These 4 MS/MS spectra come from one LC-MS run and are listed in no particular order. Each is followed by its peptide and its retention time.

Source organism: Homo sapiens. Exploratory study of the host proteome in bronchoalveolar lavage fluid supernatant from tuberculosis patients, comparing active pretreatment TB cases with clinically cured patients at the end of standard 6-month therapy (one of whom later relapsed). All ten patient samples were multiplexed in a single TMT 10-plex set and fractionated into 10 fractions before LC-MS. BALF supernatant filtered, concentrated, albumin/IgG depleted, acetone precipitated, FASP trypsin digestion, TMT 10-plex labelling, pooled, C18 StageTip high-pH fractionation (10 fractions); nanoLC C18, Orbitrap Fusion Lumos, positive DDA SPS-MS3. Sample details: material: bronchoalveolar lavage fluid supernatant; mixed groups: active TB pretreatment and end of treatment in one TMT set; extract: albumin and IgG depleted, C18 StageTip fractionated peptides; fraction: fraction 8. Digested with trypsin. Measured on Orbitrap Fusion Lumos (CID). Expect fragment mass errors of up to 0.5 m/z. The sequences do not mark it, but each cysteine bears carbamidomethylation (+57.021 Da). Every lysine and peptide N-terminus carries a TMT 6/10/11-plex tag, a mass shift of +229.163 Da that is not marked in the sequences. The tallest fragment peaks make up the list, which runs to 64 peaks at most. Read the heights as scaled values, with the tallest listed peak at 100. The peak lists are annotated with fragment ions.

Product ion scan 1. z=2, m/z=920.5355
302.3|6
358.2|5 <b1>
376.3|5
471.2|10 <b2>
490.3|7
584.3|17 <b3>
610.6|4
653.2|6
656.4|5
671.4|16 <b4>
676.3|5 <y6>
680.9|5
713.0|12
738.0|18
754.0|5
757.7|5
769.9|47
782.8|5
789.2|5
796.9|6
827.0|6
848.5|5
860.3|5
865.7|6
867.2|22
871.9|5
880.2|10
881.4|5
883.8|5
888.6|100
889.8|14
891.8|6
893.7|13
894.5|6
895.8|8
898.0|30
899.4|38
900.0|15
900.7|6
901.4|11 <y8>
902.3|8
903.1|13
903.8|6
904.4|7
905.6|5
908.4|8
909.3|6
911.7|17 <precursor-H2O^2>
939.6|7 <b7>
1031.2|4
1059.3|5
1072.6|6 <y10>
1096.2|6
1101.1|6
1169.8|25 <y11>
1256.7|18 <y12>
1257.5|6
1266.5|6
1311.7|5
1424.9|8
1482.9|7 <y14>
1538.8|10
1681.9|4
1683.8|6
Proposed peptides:
  QLLSPGNPQGAFLIR (very strong)
RT: 84.5 min

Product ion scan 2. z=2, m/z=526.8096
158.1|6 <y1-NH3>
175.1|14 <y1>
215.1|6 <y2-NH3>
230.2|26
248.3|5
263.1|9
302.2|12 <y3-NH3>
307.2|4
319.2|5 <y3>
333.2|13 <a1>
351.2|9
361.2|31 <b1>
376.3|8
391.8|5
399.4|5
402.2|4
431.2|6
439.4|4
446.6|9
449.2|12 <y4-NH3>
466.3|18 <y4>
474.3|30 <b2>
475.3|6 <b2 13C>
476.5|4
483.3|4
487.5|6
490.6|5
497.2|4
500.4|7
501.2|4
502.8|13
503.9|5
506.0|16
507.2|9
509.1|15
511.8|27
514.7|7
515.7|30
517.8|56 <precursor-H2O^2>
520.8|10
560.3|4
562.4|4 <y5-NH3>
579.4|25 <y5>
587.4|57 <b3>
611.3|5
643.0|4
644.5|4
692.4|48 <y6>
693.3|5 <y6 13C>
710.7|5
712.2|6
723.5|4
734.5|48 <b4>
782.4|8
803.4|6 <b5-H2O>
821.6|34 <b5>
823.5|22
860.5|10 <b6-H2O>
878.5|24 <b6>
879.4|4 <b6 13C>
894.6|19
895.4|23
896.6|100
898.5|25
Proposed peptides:
  MLLFSGR (very strong)
RT: 76.1 min

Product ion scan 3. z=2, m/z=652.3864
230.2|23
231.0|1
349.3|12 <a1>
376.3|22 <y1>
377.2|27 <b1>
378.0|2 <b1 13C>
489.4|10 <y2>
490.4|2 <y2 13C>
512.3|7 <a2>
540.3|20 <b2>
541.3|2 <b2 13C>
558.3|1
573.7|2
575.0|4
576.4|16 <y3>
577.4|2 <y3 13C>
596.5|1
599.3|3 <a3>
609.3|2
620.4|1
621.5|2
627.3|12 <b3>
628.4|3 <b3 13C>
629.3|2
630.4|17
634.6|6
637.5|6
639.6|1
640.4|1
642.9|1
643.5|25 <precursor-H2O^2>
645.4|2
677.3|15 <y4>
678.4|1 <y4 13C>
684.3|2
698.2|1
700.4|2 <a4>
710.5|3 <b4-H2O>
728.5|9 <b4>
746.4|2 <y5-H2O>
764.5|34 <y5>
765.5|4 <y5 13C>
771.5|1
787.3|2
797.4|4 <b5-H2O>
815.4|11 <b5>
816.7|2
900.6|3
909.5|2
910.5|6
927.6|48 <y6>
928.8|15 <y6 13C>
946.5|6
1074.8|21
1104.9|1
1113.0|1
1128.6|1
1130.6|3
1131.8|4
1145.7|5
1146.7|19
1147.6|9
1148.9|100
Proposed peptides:
  FYSTSLK (very strong)
RT: 64.8 min

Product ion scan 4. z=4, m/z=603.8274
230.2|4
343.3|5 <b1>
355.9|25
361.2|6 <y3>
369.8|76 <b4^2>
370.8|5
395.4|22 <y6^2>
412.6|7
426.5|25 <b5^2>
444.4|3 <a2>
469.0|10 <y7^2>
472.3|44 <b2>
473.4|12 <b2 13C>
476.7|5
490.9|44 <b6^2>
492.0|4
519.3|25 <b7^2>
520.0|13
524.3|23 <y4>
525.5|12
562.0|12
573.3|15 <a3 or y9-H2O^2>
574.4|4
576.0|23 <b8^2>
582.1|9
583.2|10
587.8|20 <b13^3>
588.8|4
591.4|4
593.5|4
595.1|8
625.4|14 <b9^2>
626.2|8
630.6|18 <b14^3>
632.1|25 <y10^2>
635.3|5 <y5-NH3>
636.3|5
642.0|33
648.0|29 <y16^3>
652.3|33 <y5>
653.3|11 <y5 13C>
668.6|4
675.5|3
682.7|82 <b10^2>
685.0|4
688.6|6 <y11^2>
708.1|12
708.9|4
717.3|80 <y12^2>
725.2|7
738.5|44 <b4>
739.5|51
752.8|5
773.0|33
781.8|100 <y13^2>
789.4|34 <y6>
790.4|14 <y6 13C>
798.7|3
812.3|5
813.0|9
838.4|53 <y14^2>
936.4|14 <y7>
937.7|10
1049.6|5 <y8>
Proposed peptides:
  LEEHLEGIVNIFHQYSVR (very strong)
RT: 92.0 min